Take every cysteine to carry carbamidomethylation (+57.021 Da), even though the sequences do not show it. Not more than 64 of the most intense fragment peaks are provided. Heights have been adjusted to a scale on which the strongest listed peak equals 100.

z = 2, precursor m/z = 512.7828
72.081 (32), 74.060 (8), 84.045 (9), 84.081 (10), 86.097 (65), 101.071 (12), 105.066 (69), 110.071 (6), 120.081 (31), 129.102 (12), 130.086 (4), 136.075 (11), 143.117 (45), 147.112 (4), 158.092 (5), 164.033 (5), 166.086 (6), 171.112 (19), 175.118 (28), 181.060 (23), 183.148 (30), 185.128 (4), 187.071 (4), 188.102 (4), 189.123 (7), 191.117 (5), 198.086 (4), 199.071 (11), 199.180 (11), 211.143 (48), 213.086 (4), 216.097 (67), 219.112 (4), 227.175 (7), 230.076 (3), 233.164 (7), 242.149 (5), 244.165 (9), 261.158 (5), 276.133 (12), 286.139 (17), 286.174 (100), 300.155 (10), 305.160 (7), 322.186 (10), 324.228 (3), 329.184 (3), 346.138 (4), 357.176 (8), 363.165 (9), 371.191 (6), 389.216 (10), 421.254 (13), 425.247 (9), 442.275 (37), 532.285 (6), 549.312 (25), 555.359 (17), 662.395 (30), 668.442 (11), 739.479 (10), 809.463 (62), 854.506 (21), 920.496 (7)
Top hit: SQFLQVFR
Chance of being right: 0.99
Error: +0.9 ppm | Matched intensity: 41% | Backbone bonds with an ion: 6 of 7 | Protein's organism: Phaeodactylum tricornutum | Order not shown by the fragments: S1-Q2
Peak assignments:
72.081 32 imm V
74.060 8 ?
84.045 9 imm Q-NH3
84.081 10 ?
86.097 65 imm L/I
101.071 12 imm Q
105.066 69 ?
110.071 6 ?
120.081 31 imm F
129.102 12 ?
130.086 4 ?
136.075 11 ?
143.117 45 ?
147.112 4 ?
158.092 5 y1-NH3
164.033 5 ?
166.086 6 ?
171.112 19 ?
175.118 28 y1
181.060 23 ?
183.148 30 ?
185.128 4 ?
187.071 4 ?
188.102 4 a2
189.123 7 ?
191.117 5 ?
198.086 4 b2-H2O
199.071 11 b2-NH3
199.180 11 ?
211.143 48 ?
213.086 4 ?
216.097 67 b2
219.112 4 ?
227.175 7 ?
230.076 3 ?
233.164 7 ?
242.149 5 ?
244.165 9 ?
261.158 5 ?
276.133 12 ?
286.139 17 ?
286.174 100 ?
300.155 10 ?
305.160 7 y2-NH3
322.186 10 y2
324.228 3 ?
329.184 3 ?
346.138 4 b3-NH3
357.176 8 ?
363.165 9 b3
371.191 6 ?
389.216 10 int(QFL)
421.254 13 y3
425.247 9 ?
442.275 37 ?
532.285 6 y4-NH3
549.312 25 y4
555.359 17 ?
662.395 30 y5
668.442 11 ?
739.479 10 ?
809.463 62 y6
854.506 21 ?
920.496 7 y7-NH3
Further peaks fit a co-eluting peptide: AVDALIPIGR [z=2] - b2 171.112, b3 286.139, b4 357.176, y4 442.275, y5 555.359, y6 668.442, y7 739.479, y8 854.506

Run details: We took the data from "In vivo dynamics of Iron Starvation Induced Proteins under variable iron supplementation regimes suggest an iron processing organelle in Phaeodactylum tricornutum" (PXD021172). Origin (species): Phaeodactylum tricornutum. Conditions of this sample: material: cells. Cleavage enzyme: trypsin. The mass spectrometer used for acquisition was Q Exactive Plus.